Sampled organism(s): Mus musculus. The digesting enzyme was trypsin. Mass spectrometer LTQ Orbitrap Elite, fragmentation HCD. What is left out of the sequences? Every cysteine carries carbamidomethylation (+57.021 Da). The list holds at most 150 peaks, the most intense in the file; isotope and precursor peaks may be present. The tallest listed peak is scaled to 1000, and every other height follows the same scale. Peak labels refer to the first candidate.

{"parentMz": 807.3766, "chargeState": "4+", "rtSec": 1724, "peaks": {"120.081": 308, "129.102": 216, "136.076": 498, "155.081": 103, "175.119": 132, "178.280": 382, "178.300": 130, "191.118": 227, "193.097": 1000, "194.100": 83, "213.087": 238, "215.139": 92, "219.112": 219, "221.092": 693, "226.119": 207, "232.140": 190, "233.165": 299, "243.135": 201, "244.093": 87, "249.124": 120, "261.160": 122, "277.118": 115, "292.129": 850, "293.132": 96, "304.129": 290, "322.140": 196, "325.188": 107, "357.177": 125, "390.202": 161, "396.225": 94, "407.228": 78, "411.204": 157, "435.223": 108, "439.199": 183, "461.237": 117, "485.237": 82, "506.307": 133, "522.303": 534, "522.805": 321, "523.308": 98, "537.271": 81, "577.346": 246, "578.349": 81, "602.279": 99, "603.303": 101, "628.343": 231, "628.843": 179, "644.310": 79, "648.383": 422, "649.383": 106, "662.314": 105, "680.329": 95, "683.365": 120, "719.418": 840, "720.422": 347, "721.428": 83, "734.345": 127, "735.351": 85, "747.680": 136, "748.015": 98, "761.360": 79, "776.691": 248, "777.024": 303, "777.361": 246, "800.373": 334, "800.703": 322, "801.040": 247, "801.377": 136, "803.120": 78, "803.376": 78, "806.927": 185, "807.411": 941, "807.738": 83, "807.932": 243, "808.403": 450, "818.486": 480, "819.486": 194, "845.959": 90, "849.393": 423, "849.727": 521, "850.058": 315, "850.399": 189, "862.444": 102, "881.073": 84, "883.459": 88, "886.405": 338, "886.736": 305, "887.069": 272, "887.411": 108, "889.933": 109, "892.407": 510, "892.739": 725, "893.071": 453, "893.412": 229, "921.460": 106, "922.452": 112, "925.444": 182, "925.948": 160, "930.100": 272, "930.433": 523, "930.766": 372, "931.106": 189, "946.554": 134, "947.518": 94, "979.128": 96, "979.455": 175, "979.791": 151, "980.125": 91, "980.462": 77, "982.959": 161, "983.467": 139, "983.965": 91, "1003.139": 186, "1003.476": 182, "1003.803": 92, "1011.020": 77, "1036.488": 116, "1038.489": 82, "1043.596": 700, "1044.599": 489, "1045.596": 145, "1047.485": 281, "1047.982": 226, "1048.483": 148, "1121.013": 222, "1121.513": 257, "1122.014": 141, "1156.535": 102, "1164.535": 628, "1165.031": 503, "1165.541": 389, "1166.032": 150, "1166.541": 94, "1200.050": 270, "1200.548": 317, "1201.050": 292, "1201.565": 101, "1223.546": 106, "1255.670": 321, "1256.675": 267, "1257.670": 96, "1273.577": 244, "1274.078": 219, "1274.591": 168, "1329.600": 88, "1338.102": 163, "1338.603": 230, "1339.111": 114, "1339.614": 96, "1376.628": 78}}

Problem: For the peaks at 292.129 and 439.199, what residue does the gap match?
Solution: A gap of 147.070 fits phenylalanine (F), residue mass 147.068.

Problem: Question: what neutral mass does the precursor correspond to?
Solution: Multiplying (m/z − 1.00728) by 4 gives a neutral mass of 3225.477 Da.

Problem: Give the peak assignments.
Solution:
- 175.119: y(1)
- 232.140: y(2)
- 603.303: y(5)
- 734.345: y(6)
- 862.444: y(7)
- 1223.546: y(10)
- 761.360: y(13)^2+
- 889.933: y(15)^2+
- 925.444: y(16)^2+
- 982.959: y(17)^2+
- 1047.485: y(18)^2+
- 1121.013: y(19)^2+
- 747.680: y(19)^3+
- 1164.535: y(20)^2+
- 776.691: y(20)^3+
- 1200.050: y(21)^2+
- 800.373: y(21)^3+
- 1273.577: y(22)^2+
- 849.393: y(22)^3+
- 1338.102: y(23)^2+
- 892.407: y(23)^3+
- 930.100: y(24)^3+
- 979.128: y(25)^3+
- 221.092: b(2)
- 292.129: b(3)
- 439.199: b(4)
- 1038.489: y(18)-18^2+
- 1329.600: y(23)-17^2+
- 193.097: a(2)
- 411.204: a(4)
- 803.120: precursor-17^4+
- 191.118: int AF-28
- 215.139: int IE-28
- 219.112: int AF
- 233.165: int FI-28
- 243.135: int IE
- 249.124: int EF-28
- 261.160: int FI
- 277.118: int EF
- 390.202: int FIE
- 461.237: int AFIE
- 537.271: int FIEF
- 120.081: F immonium
- 136.076: Y immonium
- 194.100: a(2) 13C
- 293.132: b(3) 13C
- 735.351: y(6) 13C
- 748.015: y(19)^3+ 13C
- 777.024: y(20)^3+ 13C
- 777.361: y(20)^3+ 13C2
- 800.703: y(21)^3+ 13C
- 801.040: y(21)^3+ 13C2
- 801.377: y(21)^3+ 13C3
- 803.376: precursor-17^4+ 13C
- 849.727: y(22)^3+ 13C
- 850.058: y(22)^3+ 13C2
- 850.399: y(22)^3+ 13C3
- 892.739: y(23)^3+ 13C
- 893.071: y(23)^3+ 13C2
- 893.412: y(23)^3+ 13C3
- 925.948: y(16)^2+ 13C
- 930.433: y(24)^3+ 13C
- 930.766: y(24)^3+ 13C2
- 931.106: y(24)^3+ 13C3
- 979.455: y(25)^3+ 13C
- 979.791: y(25)^3+ 13C2
- 980.125: y(25)^3+ 13C3
- 983.467: y(17)^2+ 13C
- 983.965: y(17)^2+ 13C2
- 1047.982: y(18)^2+ 13C
- 1048.483: y(18)^2+ 13C2
- 1121.513: y(19)^2+ 13C
- 1122.014: y(19)^2+ 13C2
- 1165.031: y(20)^2+ 13C
- 1165.541: y(20)^2+ 13C2
- 1200.548: y(21)^2+ 13C
- 1201.050: y(21)^2+ 13C2
- 1274.078: y(22)^2+ 13C
- 1338.603: y(23)^2+ 13C
- 1339.111: y(23)^2+ 13C2
- 1339.614: y(23)^2+ 13C3

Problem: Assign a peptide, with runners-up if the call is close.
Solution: GYAFIEFASFEDAKEALNSCNKMEIEGR (prob. 99%)
Probable second peptide in the scan: ASYISSAQLDQPDPGAVAAAAIFR [z=3] - b(3) 322.140, b(4) 435.223, y(4) 506.307, y(5) 577.346, y(6) 648.383, b(7) 680.329, y(7) 719.418, y(8) 818.486, b(10) 1036.488, y(11) 1043.596, y(13) 1255.670, b(13) 1376.628